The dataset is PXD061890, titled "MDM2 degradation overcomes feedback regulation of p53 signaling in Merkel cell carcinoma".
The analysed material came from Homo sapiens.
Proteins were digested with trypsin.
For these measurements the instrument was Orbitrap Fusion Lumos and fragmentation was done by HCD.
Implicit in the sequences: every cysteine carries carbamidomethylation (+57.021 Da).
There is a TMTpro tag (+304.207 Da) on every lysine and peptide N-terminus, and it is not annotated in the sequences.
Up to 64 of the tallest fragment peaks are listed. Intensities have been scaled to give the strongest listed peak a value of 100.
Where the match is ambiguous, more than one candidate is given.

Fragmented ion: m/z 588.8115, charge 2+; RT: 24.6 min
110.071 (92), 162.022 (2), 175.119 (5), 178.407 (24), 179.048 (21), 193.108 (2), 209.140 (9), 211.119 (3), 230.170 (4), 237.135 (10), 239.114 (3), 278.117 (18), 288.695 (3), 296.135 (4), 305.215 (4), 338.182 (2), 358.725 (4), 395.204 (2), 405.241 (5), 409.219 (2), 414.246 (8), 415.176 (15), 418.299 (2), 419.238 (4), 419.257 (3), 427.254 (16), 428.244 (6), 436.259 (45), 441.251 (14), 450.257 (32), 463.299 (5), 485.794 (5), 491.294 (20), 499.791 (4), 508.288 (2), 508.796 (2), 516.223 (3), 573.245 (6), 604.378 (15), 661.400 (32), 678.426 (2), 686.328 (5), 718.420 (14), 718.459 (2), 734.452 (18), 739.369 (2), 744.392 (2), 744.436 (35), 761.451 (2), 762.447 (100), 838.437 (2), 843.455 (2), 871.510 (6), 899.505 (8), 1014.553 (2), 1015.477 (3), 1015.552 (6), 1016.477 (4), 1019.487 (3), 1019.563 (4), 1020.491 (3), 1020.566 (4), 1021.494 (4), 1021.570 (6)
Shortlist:
#1 WLGTHVC, confident, 99%
Theoretical neutral mass: 1175.6082 Da
Precursor error: +0.2 ppm
Cleavages seen: 6 of 6
From protein: Lysosomal acid lipase/cholesteryl ester hydrolase (LIPA, P38571)
Protein positions: 242-248
Organism: Homo sapiens
Neutral mass: 1175.608 Da
Termini: one end was not made by the enzyme
Stretches of unproven order: none
Peaks accounted for: [(762.447, "b4"), (110.071, "imm(H)"), (744.436, "b4-H2O"), (450.257, "b5(2+)"), (661.400, "b3"), (179.048, "y1"), (491.294, "b1"), (278.117, "y2"), (734.452, "a4"), (604.378, "b2"), (415.176, "y3"), (441.251, "b5-H2O(2+)"), (237.135, "int. HV"), (209.140, "int. HV-CO"), (899.505, "b5"), (871.510, "a5"), (573.245, "y5"), (463.299, "a1"), (686.328, "y6"), (499.791, "b6(2+)"), (305.215, "tag ion"), (296.135, "int. GTH"), (516.223, "y4"), (211.119, "int. TH-CO"), (239.114, "int. TH"), (395.204, "int. GTHV"), (409.219, "int. LGTH"), (338.182, "int. THV")]